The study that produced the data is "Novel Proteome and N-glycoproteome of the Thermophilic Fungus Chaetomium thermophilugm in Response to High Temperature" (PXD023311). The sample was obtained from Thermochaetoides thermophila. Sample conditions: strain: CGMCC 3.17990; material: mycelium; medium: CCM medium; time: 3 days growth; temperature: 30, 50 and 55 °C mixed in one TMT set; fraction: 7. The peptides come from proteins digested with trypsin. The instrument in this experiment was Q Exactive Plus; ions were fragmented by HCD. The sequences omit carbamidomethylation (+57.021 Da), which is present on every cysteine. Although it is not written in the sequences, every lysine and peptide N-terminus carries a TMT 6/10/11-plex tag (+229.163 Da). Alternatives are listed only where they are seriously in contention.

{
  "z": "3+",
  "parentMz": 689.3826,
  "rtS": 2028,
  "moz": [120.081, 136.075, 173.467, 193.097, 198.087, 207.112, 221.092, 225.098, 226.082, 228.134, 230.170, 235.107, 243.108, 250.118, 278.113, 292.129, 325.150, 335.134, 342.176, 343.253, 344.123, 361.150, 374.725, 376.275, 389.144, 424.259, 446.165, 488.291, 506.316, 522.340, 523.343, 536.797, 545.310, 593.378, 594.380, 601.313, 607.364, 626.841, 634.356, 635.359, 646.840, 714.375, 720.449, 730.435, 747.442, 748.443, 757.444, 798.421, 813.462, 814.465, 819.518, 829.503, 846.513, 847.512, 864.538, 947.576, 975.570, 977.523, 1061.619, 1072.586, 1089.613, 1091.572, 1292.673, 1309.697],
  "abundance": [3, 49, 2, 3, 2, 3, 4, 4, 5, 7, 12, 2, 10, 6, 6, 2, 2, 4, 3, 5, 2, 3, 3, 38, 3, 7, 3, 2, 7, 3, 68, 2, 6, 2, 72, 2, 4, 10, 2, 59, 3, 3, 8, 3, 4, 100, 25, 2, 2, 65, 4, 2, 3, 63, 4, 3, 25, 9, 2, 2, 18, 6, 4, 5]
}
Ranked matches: {"LYEIVQNYGYAFK": 0.99}
Modifications: only the fixed ones; Precursor error: -1.5 ppm; Intensity explained: 89%; Bond coverage: 12 of 12; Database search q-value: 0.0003; Source protein: Cyanate hydratase (cyn1, G0SGF2); Protein positions: 107-119; Organism: Chaetomium thermophilum; Measured neutral mass: 2065.126 Da; Order not fixed by the main ion series: none
Assigned peaks:
m/z 120.081: immonium F
m/z 136.075: immonium Y
m/z 193.097: int YG-CO
m/z 207.112: int YA-CO
m/z 221.092: int YG
m/z 228.134: int VQ
m/z 230.170: intact tag
m/z 235.107: int YA
m/z 243.108: int QN
m/z 250.118: int NY-CO
m/z 278.113: int NY
m/z 292.129: int GYA
m/z 335.134: int NYG
m/z 342.176: int VQN
m/z 343.253: b1+
m/z 376.275: y1+
m/z 506.316: b2+
m/z 523.343: y2+
m/z 594.380: y3+
m/z 607.364: a3+
m/z 635.359: b3+
m/z 720.449: a4+
m/z 730.435: b4-H2O+
m/z 748.443: b4+
m/z 757.444: y4+
m/z 814.465: y5+
m/z 819.518: a5+
m/z 829.503: b5-H2O+
m/z 847.512: b5+
m/z 947.576: a6+
m/z 975.570: b6+
m/z 977.523: y6+
m/z 1061.619: a7+
m/z 1072.586: b7-NH3+
m/z 1089.613: b7+
m/z 1091.572: y7+
m/z 1292.673: b9-NH3+
m/z 1309.697: b9+